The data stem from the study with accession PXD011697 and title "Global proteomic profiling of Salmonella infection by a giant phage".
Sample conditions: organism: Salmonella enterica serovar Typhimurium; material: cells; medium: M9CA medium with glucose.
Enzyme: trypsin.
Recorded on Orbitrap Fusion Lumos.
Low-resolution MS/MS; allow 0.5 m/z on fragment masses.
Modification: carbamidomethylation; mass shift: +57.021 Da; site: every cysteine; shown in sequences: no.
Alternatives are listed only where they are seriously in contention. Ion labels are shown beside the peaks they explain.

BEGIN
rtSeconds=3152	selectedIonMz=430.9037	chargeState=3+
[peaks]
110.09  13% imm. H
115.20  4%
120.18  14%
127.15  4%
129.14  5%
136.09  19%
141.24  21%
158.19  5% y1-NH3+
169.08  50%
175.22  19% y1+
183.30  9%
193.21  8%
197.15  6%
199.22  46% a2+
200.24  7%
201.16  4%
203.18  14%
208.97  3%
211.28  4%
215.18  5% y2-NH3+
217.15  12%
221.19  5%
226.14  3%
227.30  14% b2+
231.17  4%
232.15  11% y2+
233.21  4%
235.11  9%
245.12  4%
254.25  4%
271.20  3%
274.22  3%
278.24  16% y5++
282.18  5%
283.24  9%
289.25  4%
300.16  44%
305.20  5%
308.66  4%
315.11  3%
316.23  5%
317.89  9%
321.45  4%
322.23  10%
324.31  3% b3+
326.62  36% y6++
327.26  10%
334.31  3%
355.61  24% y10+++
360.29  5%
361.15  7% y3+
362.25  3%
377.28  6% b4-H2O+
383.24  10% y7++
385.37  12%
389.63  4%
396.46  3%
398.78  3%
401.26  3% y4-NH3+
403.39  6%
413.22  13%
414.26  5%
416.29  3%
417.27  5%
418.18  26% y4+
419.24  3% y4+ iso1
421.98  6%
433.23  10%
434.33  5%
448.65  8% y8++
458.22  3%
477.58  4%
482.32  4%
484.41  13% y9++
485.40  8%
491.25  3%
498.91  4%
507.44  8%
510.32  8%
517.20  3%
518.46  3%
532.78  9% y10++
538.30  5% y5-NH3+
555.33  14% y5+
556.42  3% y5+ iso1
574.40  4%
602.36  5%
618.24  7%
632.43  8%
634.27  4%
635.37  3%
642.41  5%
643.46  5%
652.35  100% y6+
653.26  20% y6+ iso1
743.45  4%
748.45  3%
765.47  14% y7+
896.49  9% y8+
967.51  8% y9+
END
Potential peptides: {"LLPAMLPHGEGR": "firm, 99%"}
PTMs: none | Formula: C57H95N17O15S | Mass error: -1.7 ppm | Bond coverage: 10 of 11 | Precursor neutral mass: 1289.689 Da | Residues whose order the peaks leave open: none